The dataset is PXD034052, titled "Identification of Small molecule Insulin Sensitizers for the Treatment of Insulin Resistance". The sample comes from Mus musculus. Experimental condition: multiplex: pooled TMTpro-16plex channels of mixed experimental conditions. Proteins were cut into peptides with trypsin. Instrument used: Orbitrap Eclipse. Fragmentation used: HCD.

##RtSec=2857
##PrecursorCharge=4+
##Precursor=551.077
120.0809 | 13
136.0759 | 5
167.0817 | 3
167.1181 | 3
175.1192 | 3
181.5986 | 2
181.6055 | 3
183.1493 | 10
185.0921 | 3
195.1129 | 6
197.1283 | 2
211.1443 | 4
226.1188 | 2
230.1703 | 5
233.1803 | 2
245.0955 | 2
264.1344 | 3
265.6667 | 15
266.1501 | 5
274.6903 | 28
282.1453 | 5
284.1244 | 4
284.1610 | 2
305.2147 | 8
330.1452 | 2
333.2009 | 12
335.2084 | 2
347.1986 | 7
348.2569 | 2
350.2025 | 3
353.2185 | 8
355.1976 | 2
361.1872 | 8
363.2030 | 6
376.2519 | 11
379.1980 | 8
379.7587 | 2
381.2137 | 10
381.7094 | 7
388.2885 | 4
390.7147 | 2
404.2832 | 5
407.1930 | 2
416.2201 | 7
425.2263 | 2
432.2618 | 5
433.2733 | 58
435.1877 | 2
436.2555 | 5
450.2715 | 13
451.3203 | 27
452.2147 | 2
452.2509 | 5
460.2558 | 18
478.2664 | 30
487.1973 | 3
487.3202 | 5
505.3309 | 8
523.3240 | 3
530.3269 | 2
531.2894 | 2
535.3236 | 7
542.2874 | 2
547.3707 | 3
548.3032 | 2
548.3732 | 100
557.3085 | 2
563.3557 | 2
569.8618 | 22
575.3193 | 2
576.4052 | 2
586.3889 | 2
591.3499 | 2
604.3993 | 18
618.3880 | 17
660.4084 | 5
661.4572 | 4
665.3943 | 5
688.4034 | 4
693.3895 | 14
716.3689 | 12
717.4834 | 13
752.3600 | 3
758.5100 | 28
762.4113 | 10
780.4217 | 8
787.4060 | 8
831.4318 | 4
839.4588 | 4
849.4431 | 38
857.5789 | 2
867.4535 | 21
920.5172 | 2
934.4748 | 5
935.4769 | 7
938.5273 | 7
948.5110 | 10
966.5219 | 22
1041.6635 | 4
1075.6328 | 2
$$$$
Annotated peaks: 451.3203 -> y1 +K(+304.21), 548.3732 -> y2 +P, 274.6903 -> y2++, 661.4572 -> y3 +L, 758.5100 -> y4 +P, 379.7587 -> y4++, 857.5789 -> y5 +V, 1041.6635 -> y7 +PS, 569.8618 -> y8++ +P, 618.3880 -> y9++ +P, 376.2519 -> b1 +(+304.21)-A, 433.2733 -> b2 +G, 530.3269 -> b3 +P, 693.3895 -> b4 +Y, 780.4217 -> b5 +S, 867.4535 -> b6 +S, 966.5219 -> b7 +V, 762.4113 -> b5-H2O, 849.4431 -> b6-H2O, 948.5110 -> b7-H2O, 348.2569 -> a1, 665.3943 -> a4, 839.4588 -> a6, 938.5273 -> a7, 167.0817 -> int(PS-H2O), 167.1181 -> int(PP-CO), 183.1493 -> int(PL-CO), 185.0921 -> int(PS), 195.1129 -> int(PP), 197.1283 -> int(VP), 211.1443 -> int(PL), 264.1344 -> int(PPS-H2O), 266.1501 -> int(SVP-H2O), 282.1453 -> int(PPS), 284.1610 -> int(SVP), 379.1980 -> int(PPPS), 381.2137 -> int(SVPP), 435.1877 -> int(PYSS), 478.2664 -> int(PPPSV), 575.3193 -> int(PPPSVP), 591.3499 -> int(PPSVPL), 136.0759 -> immonium Y, 305.2147 -> whole tag
Call: (+304.21)-AGPYSSVPPPSVPLPK(+304.21)
Reliability: 0.99
Runners-up: none found
Modifications: a TMTpro tag on the N-terminus and a TMTpro tag on K16 | Molecular formula: C91[13C]14H167N19[15N]4O27 | Theoretical neutral mass: 2200.2753 Da | Intensity explained: 65% | Bonds covered: 14 of 15 | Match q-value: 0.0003 | From protein: Nucleolar and coiled-body phosphoprotein 1 (Nolc1, E9Q5C9) | Residues: 295-310 | Neutral mass: 2200.279 Da | Residues whose order the peaks leave open: P10-S11